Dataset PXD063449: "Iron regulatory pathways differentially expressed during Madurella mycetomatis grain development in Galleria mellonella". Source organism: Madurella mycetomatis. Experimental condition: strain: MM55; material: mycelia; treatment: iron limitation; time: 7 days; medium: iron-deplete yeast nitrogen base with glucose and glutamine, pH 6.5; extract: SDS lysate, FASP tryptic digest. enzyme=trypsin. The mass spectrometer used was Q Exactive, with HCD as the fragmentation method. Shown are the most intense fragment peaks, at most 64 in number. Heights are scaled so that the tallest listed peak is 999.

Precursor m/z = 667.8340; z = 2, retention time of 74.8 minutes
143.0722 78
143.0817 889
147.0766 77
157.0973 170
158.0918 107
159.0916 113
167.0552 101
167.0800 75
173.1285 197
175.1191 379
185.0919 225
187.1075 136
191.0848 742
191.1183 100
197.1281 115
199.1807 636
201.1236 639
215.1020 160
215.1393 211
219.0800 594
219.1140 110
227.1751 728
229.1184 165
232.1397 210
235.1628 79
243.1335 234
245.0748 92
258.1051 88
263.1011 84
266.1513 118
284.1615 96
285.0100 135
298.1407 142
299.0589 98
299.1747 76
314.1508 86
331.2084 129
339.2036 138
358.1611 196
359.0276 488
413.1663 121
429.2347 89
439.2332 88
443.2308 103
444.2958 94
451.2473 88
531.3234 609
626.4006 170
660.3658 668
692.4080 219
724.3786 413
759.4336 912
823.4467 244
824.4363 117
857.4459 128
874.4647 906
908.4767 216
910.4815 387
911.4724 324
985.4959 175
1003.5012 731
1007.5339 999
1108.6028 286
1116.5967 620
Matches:
1. SMLEDVESLVGR | high
PTMs: none
Theoretical neutral mass: 1333.6548 Da
Precursor error: -1.0 ppm
Share of listed intensity explained: 41%
Organism: Madurella mycetomatis
Identified fragments: {"158.0918": "y1-NH3", "175.1191": "y1", "191.0848": "a2", "219.0800": "b2", "232.1397": "y2", "314.1508": "b3-H2O", "331.2084": "y3", "358.1611": "internal LED", "429.2347": "internal VESL", "444.2958": "y4", "531.3234": "y5", "660.3658": "y6", "759.4336": "y7", "857.4459": "y8-NH3", "874.4647": "y8", "985.4959": "y9-H2O", "1003.5012": "y9", "1116.5967": "y10"}
Further peaks fit a co-eluting peptide: LLVPSVGPFFTR (2+, m/z 666.89): b2 227.1751, y6 724.3786, y7 823.4467, y8 910.4815, y9 1007.5339